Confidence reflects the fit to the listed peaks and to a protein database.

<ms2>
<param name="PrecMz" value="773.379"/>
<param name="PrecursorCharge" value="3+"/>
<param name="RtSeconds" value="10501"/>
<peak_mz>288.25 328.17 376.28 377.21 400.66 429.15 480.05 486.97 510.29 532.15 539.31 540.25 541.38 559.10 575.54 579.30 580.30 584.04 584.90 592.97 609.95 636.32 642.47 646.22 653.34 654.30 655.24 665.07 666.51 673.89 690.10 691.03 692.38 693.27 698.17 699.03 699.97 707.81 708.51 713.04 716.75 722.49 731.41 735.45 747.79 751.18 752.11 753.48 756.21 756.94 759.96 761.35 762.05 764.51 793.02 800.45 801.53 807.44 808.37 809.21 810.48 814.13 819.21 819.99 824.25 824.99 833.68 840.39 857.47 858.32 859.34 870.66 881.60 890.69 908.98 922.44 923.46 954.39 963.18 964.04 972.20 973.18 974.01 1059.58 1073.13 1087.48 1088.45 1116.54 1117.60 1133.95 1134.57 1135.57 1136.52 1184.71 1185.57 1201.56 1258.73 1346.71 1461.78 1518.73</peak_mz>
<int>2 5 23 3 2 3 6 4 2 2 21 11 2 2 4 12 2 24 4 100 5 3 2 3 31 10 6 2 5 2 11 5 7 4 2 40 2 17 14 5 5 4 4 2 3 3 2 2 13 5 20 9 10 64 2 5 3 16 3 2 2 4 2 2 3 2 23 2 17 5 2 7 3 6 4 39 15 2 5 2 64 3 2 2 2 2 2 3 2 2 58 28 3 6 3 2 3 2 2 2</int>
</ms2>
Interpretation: [TMT6plex]-SYVLDDPDPDDGFNYK[TMT6plex] (99%)
PTMs: a TMT 6/10/11-plex tag on the N-terminus and a TMT 6/10/11-plex tag on K16
Molecular formula: C99[13C]8H154N20[15N]2O35
Bonds covered: 12 of 15
Precursor neutral mass: 2317.115 Da
Stretches of unproven order: S1-V3, P7-D8
Ions assigned: 376.28 is y1; 377.21 is y1 13C; 539.31 is y2; 579.30 is b3; 580.30 is b3 13C; 584.04 is y8-H2O 2+; 592.97 is y8 2+; 636.32 is y3-NH3; 653.34 is y3; 654.30 is y3 13C; 692.38 is b4; 693.27 is b4 13C; 699.03 is y10 2+; 731.41 is b11 2+; 756.21 is y11 2+; 759.96 is b12 2+; 800.45 is y4; 801.53 is y4 13C; 807.44 is b5; 808.37 is b5 13C; 833.68 is b13 2+; 840.39 is y5-NH3; 857.47 is y5; 858.32 is y5 13C; 922.44 is b6; 923.46 is b6 13C; 972.20 is b15 2+; 1087.48 is y7; 1116.54 is b8-H2O; 1117.60 is b8-H2O 13C; 1134.57 is b8; 1135.57 is b8 13C; 1346.71 is b10; 1461.78 is b11; 1518.73 is b12

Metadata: Biological source: Rattus norvegicus. The sample: strain: Han Wistar (RjHan:WI); time: 12 weeks on diet; diet: CDAA and CSAA animals mixed in one TMT plex. The peptides come from proteins digested with trypsin. Instrument: Orbitrap Fusion Lumos; fragmentation: CID. Fragments were measured at unit resolution, so match them within 0.5 m/z.